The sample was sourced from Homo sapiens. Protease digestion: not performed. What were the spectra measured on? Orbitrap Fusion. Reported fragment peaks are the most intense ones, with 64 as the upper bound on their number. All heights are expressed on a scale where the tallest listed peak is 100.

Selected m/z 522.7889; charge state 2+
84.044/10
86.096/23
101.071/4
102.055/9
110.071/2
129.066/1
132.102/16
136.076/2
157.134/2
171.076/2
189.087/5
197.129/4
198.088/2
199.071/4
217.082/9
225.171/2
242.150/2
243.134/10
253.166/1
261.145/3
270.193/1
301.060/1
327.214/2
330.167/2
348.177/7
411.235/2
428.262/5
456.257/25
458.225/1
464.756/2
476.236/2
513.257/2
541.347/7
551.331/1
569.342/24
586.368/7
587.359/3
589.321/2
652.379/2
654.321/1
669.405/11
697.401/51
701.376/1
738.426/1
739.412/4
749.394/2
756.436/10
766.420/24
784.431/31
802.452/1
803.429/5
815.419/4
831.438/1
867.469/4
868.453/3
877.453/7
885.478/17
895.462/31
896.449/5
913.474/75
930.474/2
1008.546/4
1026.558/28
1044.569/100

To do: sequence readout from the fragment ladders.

Charge 2+ and m/z 522.7889 put the neutral mass of the precursor at 1043.563 Da.

y fragments, read from the C-terminus, starting with one water and one proton (19.018):
y1 132.102: +113.084 = L/I
y2 261.145: +129.043 = E
y3 348.177: +87.032 = S
y4 476.236: +128.059 = Q
y5 589.321: +113.085 = L/I
Gap from the last y ion to MH+: 455.25 = an unresolved gap

b ladder from the N-terminus, baseline proton = 1.007:
b2 270.193: +269.186 = a gap, perhaps L/I + R
b3 327.214: +57.021 = G
b4 456.257: +129.043 = E
b5 569.342: +113.085 = L/I
b6 697.401: +128.059 = Q
b7 784.431: +87.030 = S
b8 913.474: +129.043 = E
Difference between MH+ less water and the last b ion: 113.09 = L/I

Partial sequence: [269.186 Da]GELQSEL. L is written for L/I.

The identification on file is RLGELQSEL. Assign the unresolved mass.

269.186 = RL (calculated 269.185)
The whole peptide comes to 1043.561 Da, against 1043.563 measured.

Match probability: 99%
Fragment matches: 1044.569 -> precursor, 913.474 -> b8, 697.401 -> b6, 895.462 -> b8-H2O, 784.431 -> b7, 456.257 -> b4, 766.420 -> b7-H2O, 569.342 -> b5, 86.096 -> imm. L/I, 885.478 -> a8, 132.102 -> y1, 669.405 -> a6, 756.436 -> a7, 84.044 -> imm. E-H2O, 243.134 -> y2-H2O, 217.082 -> int SE, 102.055 -> imm. E, 541.347 -> a5, 348.177 -> y3, 428.262 -> a4, 189.087 -> int SE-CO, 896.449 -> b8-NH3, 101.071 -> imm. Q, 199.071 -> int SE-H2O, 261.145 -> y2, 330.167 -> y3-H2O, 327.214 -> b3, 476.236 -> y4, 242.150 -> int LQ, 589.321 -> y5, 270.193 -> b2, 551.331 -> b5-H2O, 458.225 -> y4-H2O, 253.166 -> b2-NH3